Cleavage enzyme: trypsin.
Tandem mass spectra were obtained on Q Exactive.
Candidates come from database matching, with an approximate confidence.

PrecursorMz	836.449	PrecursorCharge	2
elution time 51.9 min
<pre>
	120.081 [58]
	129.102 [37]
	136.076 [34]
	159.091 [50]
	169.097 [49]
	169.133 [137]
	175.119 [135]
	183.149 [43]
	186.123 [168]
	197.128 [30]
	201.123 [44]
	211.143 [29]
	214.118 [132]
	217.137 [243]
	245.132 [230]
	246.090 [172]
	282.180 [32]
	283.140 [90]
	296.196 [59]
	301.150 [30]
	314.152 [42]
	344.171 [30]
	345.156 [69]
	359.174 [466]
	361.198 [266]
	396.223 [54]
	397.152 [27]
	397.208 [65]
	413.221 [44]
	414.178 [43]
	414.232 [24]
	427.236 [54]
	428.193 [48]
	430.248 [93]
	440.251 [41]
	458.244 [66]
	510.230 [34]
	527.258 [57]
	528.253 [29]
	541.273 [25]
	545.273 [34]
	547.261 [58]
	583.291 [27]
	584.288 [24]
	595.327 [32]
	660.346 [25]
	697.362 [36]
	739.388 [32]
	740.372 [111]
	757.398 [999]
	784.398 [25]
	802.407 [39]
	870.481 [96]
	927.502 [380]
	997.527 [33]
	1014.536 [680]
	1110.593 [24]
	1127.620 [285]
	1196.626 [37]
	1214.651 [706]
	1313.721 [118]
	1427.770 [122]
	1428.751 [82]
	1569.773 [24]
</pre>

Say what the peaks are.
175.119 [y1], 361.198 [y2], 547.261 [y4], 660.346 [y5], 757.398 [y6], 870.481 [y7], 927.502 [y8], 1014.536 [y9], 1127.620 [y10], 1214.651 [y11], 1313.721 [y12], 1427.770 [y13], 245.132 [b2], 359.174 [b3], 458.244 [b4], 545.273 [b5], 802.407 [b8], 344.171 [y2-17], 739.388 [y6-18], 740.372 [y6-17], 427.236 [y7-17^2], 1110.593 [y10-17], 528.253 [b5-17], 784.398 [b8-18], 217.137 [a2], 430.248 [a4], 183.149 [int. IP-28], 186.123 [int. NV-28], 201.123 [int. SL], 211.143 [int. IP], 214.118 [int. NV], 246.090 [int. MN], 283.140 [int. NVS-18], 301.150 [int. NVS], 345.156 [int. MNV], 397.208 [int. PLGE], 414.232 [int. NVSL], 159.091 [Imm-W]

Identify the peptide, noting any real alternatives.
{"IMNVSLSGIPLGEWR": 0.99}

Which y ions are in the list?
y1, y2, y4, y5, y6, y7, y8, y9, y10, y11, y12 and y13.